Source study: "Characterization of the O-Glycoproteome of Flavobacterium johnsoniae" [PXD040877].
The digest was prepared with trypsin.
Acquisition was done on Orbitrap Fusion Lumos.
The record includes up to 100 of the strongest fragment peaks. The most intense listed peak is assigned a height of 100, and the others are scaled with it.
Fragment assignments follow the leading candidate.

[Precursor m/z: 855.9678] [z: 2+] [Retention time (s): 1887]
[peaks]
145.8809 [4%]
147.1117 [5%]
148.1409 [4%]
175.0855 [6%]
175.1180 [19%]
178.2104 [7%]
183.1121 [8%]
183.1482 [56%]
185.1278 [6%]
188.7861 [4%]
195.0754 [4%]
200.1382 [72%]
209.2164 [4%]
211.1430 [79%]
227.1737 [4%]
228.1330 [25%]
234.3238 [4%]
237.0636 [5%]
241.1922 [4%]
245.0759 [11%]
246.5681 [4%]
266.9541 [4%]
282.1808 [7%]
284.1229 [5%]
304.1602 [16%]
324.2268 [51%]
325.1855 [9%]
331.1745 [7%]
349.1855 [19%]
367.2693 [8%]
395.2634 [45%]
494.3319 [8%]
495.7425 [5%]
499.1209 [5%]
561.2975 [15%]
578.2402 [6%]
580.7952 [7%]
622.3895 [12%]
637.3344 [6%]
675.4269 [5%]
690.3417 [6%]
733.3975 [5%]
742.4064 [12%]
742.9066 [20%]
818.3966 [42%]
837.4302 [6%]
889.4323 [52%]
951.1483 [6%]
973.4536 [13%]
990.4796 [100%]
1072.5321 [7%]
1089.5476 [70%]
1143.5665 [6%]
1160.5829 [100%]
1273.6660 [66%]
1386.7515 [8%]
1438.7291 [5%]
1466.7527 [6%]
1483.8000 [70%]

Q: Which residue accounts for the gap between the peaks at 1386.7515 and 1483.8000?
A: With a residue mass of 97.0528, proline (P) matches the gap of 97.0485.

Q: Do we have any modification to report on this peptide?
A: No, nothing to report.

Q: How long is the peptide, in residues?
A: Its length is 16 residues.

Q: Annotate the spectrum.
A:
- y1 +R, 175.1180
- y2 +E, 304.1602
- y4 +KE, 561.2975
- y5 +E, 690.3417
- y7 +GA, 818.3966
- y8 +A, 889.4323
- y9 +T, 990.4796
- y9++, 495.7425
- y10 +V, 1089.5476
- y11 +A, 1160.5829
- y11++, 580.7952
- y12 +I, 1273.6660
- y12++, 637.3344
- y13 +I, 1386.7515
- y14 +P, 1483.8000
- y14++, 742.4064
- b2 +NI, 228.1330
- b3 +P, 325.1855
- b6 +IIA, 622.3895
- y9-NH3, 973.4536
- y11-NH3, 1143.5665
- y14-H2O++, 733.3975
- a2, 200.1382
- int IP-CO, 183.1482
- int IA, 185.1278
- int IP, 211.1430
- int II, 227.1737
- int IPI, 324.2268
- int PIIA, 395.2634
- int PIIAV, 494.3319
- y14++ isotope, 742.9066

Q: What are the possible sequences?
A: NIPIIAVTAGAEKEER
Assignment confidence: very high

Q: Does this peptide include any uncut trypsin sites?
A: The enzyme failed to cut after K13, giving a count of 1.

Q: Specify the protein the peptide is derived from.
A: Sensory/regulatory protein RpfC (Fjoh_4715, A5FAQ9), residues 1305 to 1320.

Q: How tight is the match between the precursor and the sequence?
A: With a calculated m/z of 855.9729, the error comes to -5.9 ppm.

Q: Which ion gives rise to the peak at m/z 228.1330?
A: The peak at m/z 228.1330 comes from b2, that is, the first 2 residues (NI), charge 1+.